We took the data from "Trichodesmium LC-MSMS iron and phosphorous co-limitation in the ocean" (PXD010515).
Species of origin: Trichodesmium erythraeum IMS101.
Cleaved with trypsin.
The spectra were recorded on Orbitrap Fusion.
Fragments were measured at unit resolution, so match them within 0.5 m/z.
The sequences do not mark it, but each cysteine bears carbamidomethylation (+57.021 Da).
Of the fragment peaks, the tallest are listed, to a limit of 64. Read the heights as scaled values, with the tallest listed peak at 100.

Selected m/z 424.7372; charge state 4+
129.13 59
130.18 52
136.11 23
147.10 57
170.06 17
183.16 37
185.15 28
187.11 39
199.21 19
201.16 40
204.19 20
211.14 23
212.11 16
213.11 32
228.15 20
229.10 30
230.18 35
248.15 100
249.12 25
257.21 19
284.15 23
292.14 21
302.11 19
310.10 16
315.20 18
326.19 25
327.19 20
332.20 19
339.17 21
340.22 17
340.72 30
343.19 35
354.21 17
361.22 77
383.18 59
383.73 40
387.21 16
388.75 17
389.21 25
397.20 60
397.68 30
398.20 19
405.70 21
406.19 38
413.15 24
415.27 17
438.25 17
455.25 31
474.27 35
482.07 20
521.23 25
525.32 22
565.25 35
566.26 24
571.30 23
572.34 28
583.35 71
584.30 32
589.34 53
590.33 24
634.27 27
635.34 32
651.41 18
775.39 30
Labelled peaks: 147.10 is y1 +K, 248.15 is y2 +T, 361.22 is y3 +L, 474.27 is y4 +L, 589.34 is y5 +D, 257.21 is b2 +KK, 583.35 is b5 +NPD, 292.14 is b5^2+, 340.72 is b6^2+ +P, 397.20 is b7^2+ +L, 571.30 is y5-H2O, 572.34 is y5-NH3, 354.21 is b3-NH3, 565.25 is b5-H2O, 229.10 is a2, 343.19 is a3, 129.13 is y1-H2O or b2^2+, 775.39 is y7 or b14^2+, 584.30 is b5 M+1, 590.33 is y5 M+1
Candidates, best first:
1. KKNPDPLQGEDLLTK, 0.99
Elemental formula: C74H126N20O25; Calculated mass: 1694.9203 Da; Taxon: Trichodesmium erythraeum; Residues whose order the peaks leave open: N3-D5, Q8-E10